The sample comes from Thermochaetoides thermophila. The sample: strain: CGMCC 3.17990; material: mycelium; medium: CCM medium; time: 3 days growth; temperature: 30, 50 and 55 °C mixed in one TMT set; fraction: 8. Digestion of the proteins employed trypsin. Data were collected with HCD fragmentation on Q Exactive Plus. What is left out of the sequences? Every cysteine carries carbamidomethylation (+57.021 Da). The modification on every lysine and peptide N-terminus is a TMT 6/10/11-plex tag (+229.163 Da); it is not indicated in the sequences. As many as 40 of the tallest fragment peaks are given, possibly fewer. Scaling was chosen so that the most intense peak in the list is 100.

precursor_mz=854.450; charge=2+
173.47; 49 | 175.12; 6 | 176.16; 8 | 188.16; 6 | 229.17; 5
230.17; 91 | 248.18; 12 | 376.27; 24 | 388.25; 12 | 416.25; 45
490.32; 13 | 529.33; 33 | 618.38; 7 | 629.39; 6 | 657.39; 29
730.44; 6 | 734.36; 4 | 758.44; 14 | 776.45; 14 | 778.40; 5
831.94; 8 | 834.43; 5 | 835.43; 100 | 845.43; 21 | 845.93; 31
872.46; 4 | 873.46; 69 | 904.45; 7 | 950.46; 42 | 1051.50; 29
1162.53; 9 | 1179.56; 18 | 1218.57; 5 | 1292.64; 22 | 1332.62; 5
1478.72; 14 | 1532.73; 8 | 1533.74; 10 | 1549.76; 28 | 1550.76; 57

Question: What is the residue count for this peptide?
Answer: Peptide length = 10 residues.

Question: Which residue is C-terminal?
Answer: Lysine, written K.

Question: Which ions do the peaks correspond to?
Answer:
mz,ion
835.43,y5+
230.17,cleaved tag
873.46,b5+
416.25,b1+
950.46,y6+
529.33,b2+
845.93,parent-NH3++
1051.50,y7+
657.39,b3+
376.27,y1+
1292.64,y9+
1179.56,y8+
758.44,b4+
490.32,y2+
388.25,a1+
1162.53,y8-NH3+
618.38,y3+
629.39,a3+
730.44,a4+
1332.62,b9+
778.40,y4+
1218.57,b8+

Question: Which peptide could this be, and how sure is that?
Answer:
1) WLQTN[Deamidated]GCQNK: 0.99

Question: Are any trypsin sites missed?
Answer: No site was missed.